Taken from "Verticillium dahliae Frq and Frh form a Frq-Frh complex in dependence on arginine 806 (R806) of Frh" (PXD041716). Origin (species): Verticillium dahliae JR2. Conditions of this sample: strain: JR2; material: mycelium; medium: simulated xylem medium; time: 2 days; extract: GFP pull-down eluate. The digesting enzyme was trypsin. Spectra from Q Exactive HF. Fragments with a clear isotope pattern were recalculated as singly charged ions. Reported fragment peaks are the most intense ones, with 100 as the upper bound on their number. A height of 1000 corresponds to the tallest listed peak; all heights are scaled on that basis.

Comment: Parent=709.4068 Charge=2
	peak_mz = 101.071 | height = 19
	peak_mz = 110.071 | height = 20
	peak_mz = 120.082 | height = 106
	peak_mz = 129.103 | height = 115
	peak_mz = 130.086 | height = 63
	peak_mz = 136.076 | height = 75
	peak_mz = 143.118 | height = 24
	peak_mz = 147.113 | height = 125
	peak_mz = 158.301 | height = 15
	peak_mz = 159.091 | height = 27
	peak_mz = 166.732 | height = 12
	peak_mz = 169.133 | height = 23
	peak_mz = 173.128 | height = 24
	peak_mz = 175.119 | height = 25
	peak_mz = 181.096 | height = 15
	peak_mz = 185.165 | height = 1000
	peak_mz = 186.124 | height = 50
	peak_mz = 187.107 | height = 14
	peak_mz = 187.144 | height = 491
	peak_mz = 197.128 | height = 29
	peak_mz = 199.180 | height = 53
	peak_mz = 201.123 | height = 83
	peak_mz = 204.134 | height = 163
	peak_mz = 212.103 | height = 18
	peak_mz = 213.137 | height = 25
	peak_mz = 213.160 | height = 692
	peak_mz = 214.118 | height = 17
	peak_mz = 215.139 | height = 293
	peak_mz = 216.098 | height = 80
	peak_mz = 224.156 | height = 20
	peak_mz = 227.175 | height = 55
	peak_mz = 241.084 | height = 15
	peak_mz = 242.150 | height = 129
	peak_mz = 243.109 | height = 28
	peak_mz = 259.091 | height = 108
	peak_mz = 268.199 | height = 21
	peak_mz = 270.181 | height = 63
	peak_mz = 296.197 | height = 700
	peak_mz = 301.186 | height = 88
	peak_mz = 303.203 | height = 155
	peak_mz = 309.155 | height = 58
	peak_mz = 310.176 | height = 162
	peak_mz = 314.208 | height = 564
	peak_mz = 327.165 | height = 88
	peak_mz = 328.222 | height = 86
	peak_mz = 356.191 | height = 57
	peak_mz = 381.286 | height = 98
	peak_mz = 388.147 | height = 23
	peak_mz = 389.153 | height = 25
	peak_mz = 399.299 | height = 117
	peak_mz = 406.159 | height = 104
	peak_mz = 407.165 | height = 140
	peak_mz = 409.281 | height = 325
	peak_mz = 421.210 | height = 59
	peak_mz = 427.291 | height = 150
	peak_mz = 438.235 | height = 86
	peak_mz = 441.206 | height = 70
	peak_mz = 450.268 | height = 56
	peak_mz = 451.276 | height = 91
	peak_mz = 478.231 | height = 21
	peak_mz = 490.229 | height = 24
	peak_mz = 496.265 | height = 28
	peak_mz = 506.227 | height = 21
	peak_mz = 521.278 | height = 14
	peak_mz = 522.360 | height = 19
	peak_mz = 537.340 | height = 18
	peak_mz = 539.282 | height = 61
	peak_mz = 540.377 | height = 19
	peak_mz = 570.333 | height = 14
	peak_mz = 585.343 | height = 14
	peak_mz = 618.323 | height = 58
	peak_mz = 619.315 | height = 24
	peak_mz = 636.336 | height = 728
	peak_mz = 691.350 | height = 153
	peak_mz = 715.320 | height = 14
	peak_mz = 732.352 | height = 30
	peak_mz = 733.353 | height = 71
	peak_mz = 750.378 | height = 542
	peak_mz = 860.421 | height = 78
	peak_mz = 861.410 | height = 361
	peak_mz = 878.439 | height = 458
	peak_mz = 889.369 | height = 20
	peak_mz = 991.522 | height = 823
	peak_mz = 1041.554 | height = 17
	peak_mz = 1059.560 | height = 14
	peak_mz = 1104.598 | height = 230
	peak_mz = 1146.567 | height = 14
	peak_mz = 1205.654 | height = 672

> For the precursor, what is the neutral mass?
1416.799 Da, which is the difference m/z − 1.00728 multiplied by 2.

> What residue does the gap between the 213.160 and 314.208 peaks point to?
With a residue mass of 101.048, threonine (T) matches the gap of 101.048.

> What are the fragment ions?
147.113 = y1+, 310.176 = y2+, 438.235 = y3+, 539.282 = y4+, 636.336 = y5+, 750.378 = y6+, 878.439 = y7+, 991.522 = y8+, 496.265 = y8++, 1104.598 = y9+, 1205.654 = y10+, 213.160 = b2+, 314.208 = b3+, 427.291 = b4+, 540.377 = b5+, 129.103 = y1-H2O+, 130.086 = y1-NH3+, 421.210 = y3-NH3+, 618.323 = y5-H2O+, 619.315 = y5-NH3+, 733.353 = y6-NH3+, 860.421 = y7-H2O+, 861.410 = y7-NH3+, 296.197 = b3-H2O+, 409.281 = b4-H2O+, 522.360 = b5-H2O+, 185.165 = a2+, 399.299 = a4+, 173.128 = int. VT-CO, 187.144 = int. TI-CO, 197.128 = int. TI-H2O, 199.180 = int. II-CO, 201.123 = int. VT, 212.103 = int. NP, 215.139 = int. TI, 227.175 = int. II, 242.150 = int. IQ, 243.109 = int. QN, 309.155 = int. PTQ-H2O, 327.165 = int. PTQ, 328.222 = int. TII, 356.191 = int. IQN, 441.206 = int. QNPT, 490.229 = int. PTQY, 101.071 = imm. Q, 136.076 = imm. Y

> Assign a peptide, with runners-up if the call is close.
1. IVTIIQNPTQYK (confidence 99%)

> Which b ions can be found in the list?
b2, b3, b4 and b5.

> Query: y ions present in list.
y1, y2, y3, y4, y5, y6, y7, y8, y9 and y10.

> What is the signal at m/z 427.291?
The ion at m/z 427.291 is b4+, corresponding to the first 4 residues (IVTI), charge 1+.

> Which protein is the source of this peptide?
40S ribosomal protein S18 (BJF96_g1810, A0A2J8EQ20), residues 69 to 80.